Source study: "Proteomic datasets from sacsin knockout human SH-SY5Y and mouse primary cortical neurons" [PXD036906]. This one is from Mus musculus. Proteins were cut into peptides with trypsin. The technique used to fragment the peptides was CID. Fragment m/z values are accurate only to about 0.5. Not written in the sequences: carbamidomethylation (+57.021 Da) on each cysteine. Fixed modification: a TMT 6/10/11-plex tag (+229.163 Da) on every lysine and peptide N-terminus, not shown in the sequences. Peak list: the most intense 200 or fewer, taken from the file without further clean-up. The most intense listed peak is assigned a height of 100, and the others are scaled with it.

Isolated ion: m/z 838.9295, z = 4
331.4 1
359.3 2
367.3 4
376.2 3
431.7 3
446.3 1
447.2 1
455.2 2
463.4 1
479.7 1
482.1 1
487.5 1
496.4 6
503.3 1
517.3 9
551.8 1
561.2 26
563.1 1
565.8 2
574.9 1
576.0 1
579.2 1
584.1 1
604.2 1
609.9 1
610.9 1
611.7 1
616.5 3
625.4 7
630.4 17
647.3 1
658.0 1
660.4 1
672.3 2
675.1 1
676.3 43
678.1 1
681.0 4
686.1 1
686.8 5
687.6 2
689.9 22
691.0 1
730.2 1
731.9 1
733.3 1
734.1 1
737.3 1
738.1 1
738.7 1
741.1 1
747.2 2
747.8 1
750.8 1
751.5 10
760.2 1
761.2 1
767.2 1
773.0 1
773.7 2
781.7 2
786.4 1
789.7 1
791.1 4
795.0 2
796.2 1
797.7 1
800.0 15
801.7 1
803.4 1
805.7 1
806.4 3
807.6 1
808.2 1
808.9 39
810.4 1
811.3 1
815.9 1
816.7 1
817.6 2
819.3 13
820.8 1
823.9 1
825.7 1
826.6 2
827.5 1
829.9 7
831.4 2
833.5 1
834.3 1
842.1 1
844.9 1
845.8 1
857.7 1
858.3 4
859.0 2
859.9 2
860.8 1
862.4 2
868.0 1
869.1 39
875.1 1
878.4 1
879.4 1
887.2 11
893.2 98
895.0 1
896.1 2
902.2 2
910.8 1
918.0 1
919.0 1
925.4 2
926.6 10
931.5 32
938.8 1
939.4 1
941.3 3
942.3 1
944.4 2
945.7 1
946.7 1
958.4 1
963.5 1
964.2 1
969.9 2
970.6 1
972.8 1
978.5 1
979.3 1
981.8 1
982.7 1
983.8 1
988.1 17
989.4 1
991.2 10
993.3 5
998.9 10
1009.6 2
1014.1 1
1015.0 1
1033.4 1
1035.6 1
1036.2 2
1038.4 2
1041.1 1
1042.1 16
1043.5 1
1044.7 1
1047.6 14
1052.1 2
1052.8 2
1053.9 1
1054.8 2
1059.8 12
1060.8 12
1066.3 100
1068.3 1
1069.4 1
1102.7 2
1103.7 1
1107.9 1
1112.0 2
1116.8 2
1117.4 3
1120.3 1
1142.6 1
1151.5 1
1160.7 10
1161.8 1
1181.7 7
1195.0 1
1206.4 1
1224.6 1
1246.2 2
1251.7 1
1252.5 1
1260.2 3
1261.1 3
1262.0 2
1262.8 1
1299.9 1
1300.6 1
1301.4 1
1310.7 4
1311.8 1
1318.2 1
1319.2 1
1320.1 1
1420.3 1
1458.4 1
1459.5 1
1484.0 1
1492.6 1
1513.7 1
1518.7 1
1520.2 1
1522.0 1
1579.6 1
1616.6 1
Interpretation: ESDDKPEIEDVGSDEEEEEKK
Chance of being right: 0.99
Elemental formula: C130[13C]16H234N28[15N]4O56; Matched intensity: 60%; From protein: Heat shock protein HSP 90-alpha (Hsp90aa1, P07901); Organism: Mus musculus; Observed mass: 3351.689 Da; Residues whose order the peaks leave open: S2-D3, P6-E7, S13-D14
Annotation: 367.3 = y2++ | 376.2 = y1+ | 431.7 = y3++ | 496.4 = y4++ | 517.3 = b5++ | 561.2 = b3+ | 625.4 = y6++ | 630.4 = b7++ | 676.3 = b4+ | 686.8 = b8++ | 689.9 = y7++ | 751.5 = b9++ | 791.1 = y9++ | 800.0 = b10-H2O++ | 808.9 = b10++ | 819.3 = y10++ | 858.3 = b11++ | 859.9 = y11-H2O++ | 869.1 = y11++ | 887.2 = b12++ | 893.2 = y17+++ | 926.6 = y12++ | 931.5 = y18+++ | 988.1 = b14++ | 991.2 = y13++ | 998.9 = y20+++ | 1047.6 = y14++ | 1116.8 = b16++ | 1160.7 = y16++ | 1181.7 = b17++ | 1246.2 = b18++ | 1310.7 = b19++